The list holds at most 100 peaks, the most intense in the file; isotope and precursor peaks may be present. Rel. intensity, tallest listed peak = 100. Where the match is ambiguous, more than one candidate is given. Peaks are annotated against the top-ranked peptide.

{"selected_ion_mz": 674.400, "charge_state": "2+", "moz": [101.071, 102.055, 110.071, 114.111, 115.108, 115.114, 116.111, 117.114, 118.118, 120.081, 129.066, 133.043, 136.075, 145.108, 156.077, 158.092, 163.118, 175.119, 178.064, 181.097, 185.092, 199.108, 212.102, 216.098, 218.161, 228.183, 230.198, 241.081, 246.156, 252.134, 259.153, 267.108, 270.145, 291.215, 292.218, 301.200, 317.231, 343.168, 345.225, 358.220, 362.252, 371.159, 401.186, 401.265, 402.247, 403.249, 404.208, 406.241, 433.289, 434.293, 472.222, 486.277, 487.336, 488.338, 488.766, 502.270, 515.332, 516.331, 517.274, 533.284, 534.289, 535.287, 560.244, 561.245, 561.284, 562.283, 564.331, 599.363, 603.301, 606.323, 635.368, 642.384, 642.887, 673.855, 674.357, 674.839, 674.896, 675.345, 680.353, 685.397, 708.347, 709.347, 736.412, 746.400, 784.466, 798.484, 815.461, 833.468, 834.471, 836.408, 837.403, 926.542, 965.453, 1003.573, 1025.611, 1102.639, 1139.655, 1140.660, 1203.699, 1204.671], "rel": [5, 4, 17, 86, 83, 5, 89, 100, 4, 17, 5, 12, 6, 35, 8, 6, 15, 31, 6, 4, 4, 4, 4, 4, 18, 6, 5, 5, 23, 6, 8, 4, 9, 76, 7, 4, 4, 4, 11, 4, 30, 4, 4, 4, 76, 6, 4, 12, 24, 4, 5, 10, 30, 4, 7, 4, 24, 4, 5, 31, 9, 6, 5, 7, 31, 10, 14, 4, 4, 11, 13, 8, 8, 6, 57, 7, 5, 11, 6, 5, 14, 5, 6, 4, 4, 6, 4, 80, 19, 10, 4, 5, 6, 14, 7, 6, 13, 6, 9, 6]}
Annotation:
291.215 → y1 +K[iTRAQ4plex]
362.252 → y2 +A
433.289 → y3 +A
564.331 → y4 +M
635.368 → y5 +A
736.412 → y6 +T
833.468 → y7 +P
1003.573 → y9 +GL
1102.639 → y10 +V
246.156 → b1 +[iTRAQ4plex]-T
345.225 → b2 +V
402.247 → b3 +G
515.332 → b4 +L
784.466 → b7 +PTA
815.461 → y7-H2O
218.161 → a1
317.231 → a2
487.336 → a4
181.097 → int. PT-H2O
199.108 → int. PT
252.134 → int. PTA-H2O
270.145 → int. PTA
401.186 → int. PTAM
472.222 → int. PTAMA
145.108 → intact tag
114.111 → reporter
115.108 → reporter
115.114 → reporter
116.111 → reporter
117.114 → reporter
118.118 → reporter M+1
292.218 → y1 M+1
403.249 → b3 M+1
434.293 → y3 M+1
488.338 → a4 M+1
516.331 → b4 M+1
834.471 → y7 M+1
Potential peptides:
#1 [iTRAQ4plex]-TVGLPTAMAAK[iTRAQ4plex]	99%
Modified residues: an iTRAQ 4-plex tag on the N-terminus and an iTRAQ 4-plex tag on K11; Molecular formula: C54[13C]6H106N14[15N]2O16S; Backbone bonds with an ion: 10 of 10; Protein match: Alpha-aminoadipic semialdehyde synthase, mitochondrial (Aass, Q99K67); Taxon: Mus musculus; Precursor neutral mass: 1346.785 Da

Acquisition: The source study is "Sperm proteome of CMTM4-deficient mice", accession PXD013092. The specimen is from Mus musculus. Sample conditions: material: sperm; itraq mix: Cmtm4 knockout and wild type. The digest was prepared with trypsin. Which instrument? Q Exactive.